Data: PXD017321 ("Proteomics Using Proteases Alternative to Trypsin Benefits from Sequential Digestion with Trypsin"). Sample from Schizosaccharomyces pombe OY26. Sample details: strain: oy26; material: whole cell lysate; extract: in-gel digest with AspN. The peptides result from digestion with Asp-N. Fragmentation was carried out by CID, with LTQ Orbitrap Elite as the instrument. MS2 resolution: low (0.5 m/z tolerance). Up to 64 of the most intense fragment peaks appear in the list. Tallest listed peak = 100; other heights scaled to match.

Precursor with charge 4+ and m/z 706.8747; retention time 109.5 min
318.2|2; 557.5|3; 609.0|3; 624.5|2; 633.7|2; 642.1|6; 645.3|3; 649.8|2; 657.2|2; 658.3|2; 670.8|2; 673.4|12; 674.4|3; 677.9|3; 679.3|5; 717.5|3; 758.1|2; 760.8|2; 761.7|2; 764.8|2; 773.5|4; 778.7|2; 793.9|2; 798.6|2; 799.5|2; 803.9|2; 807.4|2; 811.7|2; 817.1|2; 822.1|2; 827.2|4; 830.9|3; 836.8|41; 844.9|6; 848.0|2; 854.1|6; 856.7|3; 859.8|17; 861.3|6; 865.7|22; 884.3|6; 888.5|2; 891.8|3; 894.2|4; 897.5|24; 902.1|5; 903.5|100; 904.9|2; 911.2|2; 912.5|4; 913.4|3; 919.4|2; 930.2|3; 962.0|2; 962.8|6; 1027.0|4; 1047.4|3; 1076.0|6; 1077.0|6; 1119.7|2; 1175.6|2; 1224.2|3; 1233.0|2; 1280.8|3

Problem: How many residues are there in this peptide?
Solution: It contains 25 residues.

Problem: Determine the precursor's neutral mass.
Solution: From (m/z − 1.00728) × 4 we get 2823.470 Da.

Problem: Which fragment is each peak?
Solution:
- y7, 773.5
- y15^2, 854.1
- b16^2, 912.5
- b19^2 +VEV, 1076.0
- b22^3 +KDI, 836.8
- b23^3 +S, 865.7
- b23-H2O^3 or b23-NH3^3, 859.8
- b24-H2O^3 or b24-NH3^3, 897.5
- b24^3 or b16-H2O^2, 903.5

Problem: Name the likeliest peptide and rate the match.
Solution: DENGSIKLFNKFPFEGVEVKDISLV (very strong, 99%)

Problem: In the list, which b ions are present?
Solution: b16, b19, b22 and b23.

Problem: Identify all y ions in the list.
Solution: y7 and y15.